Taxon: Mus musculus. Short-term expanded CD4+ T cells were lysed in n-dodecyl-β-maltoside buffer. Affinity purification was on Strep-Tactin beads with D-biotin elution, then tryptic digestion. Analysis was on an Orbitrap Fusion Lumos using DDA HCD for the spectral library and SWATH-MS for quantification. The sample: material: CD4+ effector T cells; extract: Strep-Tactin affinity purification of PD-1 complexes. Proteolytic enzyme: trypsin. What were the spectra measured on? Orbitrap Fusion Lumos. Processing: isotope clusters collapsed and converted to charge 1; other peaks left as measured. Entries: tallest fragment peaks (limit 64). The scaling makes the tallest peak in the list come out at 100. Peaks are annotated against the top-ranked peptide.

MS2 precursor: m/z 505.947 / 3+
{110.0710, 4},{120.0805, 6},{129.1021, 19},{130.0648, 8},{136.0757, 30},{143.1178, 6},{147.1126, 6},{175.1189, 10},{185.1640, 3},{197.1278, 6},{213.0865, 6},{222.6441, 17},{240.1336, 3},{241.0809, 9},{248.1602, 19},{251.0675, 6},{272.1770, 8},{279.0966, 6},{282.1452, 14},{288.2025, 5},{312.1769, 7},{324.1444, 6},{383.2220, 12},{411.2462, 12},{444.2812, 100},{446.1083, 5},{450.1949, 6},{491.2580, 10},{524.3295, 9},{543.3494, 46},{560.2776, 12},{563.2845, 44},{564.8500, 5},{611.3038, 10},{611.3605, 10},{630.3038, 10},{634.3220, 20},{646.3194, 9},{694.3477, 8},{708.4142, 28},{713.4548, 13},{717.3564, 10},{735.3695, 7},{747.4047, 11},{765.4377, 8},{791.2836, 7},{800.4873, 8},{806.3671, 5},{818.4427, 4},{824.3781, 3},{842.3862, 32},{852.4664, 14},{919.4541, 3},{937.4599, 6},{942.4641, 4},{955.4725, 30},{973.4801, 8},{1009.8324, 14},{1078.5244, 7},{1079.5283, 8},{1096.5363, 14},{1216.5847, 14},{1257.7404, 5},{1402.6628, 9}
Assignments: 129.1021 [y1-H2O+]; 147.1126 [y1+]; 222.6441 [y4++]; 241.0809 [b2-H2O+]; 248.1602 [y2+]; 272.1770 [y5++]; 444.2812 [y4+]; 543.3494 [y5+]; 564.8500 [y11++]; 611.3038 [b5-H2O+]; 713.4548 [y7+]; 800.4873 [y8+]; 842.3862 [b8-H2O+]; 955.4725 [b9-H2O+]; 973.4801 [b9+]; 1257.7404 [y12+]
Putative peptide: EEEKLSSGIVPVTK
Assignment confidence: almost certain, 99%
Molecular formula: C66H114N16O24
Monoisotopic mass: 1514.8192 Da
Matched intensity: 42%
Observed mass: 1514.819 Da